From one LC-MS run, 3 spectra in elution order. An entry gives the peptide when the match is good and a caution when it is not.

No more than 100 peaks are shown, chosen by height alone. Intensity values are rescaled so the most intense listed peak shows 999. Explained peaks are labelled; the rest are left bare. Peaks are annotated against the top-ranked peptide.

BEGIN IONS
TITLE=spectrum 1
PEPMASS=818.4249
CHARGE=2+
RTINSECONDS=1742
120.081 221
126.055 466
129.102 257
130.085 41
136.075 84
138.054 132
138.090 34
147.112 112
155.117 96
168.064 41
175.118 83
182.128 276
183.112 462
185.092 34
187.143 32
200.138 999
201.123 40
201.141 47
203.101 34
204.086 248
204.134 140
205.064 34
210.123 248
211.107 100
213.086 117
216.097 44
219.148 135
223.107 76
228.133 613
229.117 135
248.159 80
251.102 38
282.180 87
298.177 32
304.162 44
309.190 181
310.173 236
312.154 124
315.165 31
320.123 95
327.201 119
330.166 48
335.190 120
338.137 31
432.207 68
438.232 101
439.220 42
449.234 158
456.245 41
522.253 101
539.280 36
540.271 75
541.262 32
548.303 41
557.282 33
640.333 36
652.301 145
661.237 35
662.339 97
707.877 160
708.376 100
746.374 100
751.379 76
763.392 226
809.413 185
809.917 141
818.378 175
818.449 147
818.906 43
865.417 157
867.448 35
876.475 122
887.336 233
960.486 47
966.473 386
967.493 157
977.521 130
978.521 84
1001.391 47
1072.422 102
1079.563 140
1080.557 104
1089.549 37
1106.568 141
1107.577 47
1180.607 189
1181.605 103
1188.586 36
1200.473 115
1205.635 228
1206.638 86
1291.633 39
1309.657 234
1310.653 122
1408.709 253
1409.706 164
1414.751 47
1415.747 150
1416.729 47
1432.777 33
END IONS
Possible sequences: no confident match

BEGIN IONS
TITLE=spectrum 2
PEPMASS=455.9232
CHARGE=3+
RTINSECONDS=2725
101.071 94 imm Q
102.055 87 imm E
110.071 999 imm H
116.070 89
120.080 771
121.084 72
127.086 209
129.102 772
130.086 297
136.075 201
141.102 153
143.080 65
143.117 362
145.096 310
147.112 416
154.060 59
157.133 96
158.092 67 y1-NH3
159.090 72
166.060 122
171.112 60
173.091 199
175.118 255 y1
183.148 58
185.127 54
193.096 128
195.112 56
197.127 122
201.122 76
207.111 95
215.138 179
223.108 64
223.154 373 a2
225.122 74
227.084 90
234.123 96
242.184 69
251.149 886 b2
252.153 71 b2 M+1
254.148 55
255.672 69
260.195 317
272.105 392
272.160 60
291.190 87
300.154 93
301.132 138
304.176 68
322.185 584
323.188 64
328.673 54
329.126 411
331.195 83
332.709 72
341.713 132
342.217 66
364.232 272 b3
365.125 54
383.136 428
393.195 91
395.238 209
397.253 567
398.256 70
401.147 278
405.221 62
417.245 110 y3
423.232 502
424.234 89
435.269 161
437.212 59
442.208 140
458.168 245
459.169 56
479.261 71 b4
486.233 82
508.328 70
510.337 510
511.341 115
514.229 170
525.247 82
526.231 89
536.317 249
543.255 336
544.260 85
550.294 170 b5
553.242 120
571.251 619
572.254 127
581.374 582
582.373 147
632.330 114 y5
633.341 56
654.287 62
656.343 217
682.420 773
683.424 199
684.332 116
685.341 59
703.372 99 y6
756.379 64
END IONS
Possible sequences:
  IHLDAIASQLER, fairly high, 85%
  another sequence or form, very low, 15%
Modified residues: none
Explained intensity: 18%
Protein match: AB hydrolase-1 domain-containing protein (PTTT1_LOCUS17697, A0A8J9TAV7)

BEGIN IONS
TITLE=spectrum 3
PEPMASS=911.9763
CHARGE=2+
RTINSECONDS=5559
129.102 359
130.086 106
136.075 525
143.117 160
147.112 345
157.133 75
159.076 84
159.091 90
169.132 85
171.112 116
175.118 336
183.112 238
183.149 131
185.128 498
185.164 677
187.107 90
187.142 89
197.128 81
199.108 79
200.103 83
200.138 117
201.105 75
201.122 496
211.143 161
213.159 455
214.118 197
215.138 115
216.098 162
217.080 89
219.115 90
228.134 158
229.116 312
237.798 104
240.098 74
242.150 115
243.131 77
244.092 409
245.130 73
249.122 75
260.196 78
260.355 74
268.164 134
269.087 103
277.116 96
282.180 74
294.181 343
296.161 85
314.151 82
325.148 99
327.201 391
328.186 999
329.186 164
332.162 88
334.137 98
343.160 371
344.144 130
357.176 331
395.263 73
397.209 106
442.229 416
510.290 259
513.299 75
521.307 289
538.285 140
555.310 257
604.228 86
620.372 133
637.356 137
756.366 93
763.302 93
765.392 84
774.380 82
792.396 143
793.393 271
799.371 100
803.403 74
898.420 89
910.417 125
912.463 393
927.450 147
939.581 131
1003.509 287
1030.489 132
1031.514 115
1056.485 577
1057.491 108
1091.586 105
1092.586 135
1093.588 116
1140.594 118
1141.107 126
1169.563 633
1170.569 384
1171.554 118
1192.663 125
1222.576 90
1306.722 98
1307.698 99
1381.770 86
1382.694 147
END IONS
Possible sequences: not identified

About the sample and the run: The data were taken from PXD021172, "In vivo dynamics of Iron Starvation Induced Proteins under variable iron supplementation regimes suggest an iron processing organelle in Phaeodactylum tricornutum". Sampled organism(s): Phaeodactylum tricornutum. Recorded for this sample: material: cells. Proteolysis was carried out with trypsin. Instrument: Q Exactive Plus.